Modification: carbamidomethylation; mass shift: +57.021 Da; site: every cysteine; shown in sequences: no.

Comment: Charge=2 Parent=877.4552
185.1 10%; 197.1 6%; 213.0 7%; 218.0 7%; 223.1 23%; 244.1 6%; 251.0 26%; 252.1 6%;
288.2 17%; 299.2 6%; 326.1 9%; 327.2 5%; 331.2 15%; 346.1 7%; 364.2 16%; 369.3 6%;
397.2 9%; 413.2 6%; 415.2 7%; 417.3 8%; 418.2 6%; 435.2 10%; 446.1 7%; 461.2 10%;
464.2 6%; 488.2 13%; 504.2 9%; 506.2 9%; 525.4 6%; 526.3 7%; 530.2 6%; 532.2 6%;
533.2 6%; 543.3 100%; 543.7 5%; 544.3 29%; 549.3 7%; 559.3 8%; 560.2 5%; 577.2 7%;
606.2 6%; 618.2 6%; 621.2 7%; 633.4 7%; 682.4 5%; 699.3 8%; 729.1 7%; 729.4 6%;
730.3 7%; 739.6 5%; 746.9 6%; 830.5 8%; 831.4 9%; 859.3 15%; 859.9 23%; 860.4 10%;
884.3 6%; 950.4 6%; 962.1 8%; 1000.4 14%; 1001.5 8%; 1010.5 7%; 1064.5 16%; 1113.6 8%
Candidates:
  SYLAAAISM[+15.9949]TSVPDLAK	confident, 99%
Theoretical neutral mass: 1752.8968 Da
Protein: Nitrilase/cyanide hydratase and apolipoprotein N-acyltransferase (Tery_1632, Q115B6)
Location: 3-19
Taxon: Trichodesmium erythraeum
Assigned peaks: y(2) = 218.0 | a(2) = 223.1 | b(2) = 251.0 | y(3) = 331.2 | b(3)-H2O = 346.1 | b(3) = 364.2 | b(4)-H2O = 417.3 | b(4) = 435.2 | y(4) = 446.1 | b(5)-H2O = 488.2 | b(5) = 506.2 | y(5)-NH3 = 526.3 | y(5) = 543.3 | a(6) = 549.3 | b(6)-H2O = 559.3 | b(6) = 577.2 | y(7) = 729.4 | y(8) = 830.5 | y(10) = 1064.5

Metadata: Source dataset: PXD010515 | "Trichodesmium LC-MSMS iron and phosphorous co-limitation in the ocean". Sample organism: Trichodesmium erythraeum IMS101. The sample: strain: IMS101. The sample was digested using trypsin. These spectra were measured on Orbitrap Fusion. Fragments were measured at unit resolution, so match them within 0.5 m/z.